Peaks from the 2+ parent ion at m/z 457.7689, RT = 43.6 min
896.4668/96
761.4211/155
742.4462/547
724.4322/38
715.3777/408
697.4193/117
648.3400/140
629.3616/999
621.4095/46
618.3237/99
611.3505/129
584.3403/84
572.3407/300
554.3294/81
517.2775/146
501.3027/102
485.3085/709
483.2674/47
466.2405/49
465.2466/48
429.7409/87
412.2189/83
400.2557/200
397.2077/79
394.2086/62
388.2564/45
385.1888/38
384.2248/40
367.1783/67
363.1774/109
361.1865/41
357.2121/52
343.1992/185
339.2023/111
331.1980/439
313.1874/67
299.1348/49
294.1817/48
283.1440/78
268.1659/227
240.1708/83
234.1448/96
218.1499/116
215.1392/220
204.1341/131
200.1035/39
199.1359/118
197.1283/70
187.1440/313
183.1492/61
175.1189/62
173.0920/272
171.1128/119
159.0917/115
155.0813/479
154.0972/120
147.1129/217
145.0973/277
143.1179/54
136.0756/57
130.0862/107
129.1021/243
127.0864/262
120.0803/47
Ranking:
1. ATLGSPGLAK [near certain, 99%]
Monoisotopic mass: 913.5233 Da; Backbone bonds with an ion: 7 of 9; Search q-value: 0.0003; From protein: NADP-dependent oxidoreductase domain-containing protein (g.36223, A0A1B6FRX0); Position in protein: 220-229; Stretches of unproven order: A1-T2, G7-L8
Ions assigned: 129.1021 [y1-18] | 130.0862 [y1-17] | 143.1179 [internal-LG-28] | 145.0973 [a2] | 147.1129 [y1] | 155.0813 [b2-18] | 171.1128 [internal-LG] | 173.0920 [b2] | 187.1440 [internal-TL-28] | 197.1283 [internal-TL-18] | 215.1392 [internal-TL] | 218.1499 [y2] | 268.1659 [b3-18] | 299.1348 [internal-GSPG] | 339.2023 [internal-PGLA] | 343.1992 [b4] | 388.2564 [y4] | 412.2189 [b5-18] | 485.3085 [y5] | 554.3294 [y6-18] | 572.3407 [y6] | 611.3505 [y7-18] | 629.3616 [y7] | 724.4322 [y8-18] | 742.4462 [y8]

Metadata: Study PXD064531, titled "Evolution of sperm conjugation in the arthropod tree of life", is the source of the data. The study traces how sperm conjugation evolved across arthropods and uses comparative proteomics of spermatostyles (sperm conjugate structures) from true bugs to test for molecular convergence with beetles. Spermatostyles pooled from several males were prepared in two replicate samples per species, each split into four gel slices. Sample conditions: organism: Cuerna striata; material: spermatostyles (pooled from several males); extract: SDS-PAGE gel slice, in-gel tryptic digest; fraction: gel slice 4. Proteolysis: trypsin. Tandem mass spectra were obtained on Orbitrap Fusion Lumos.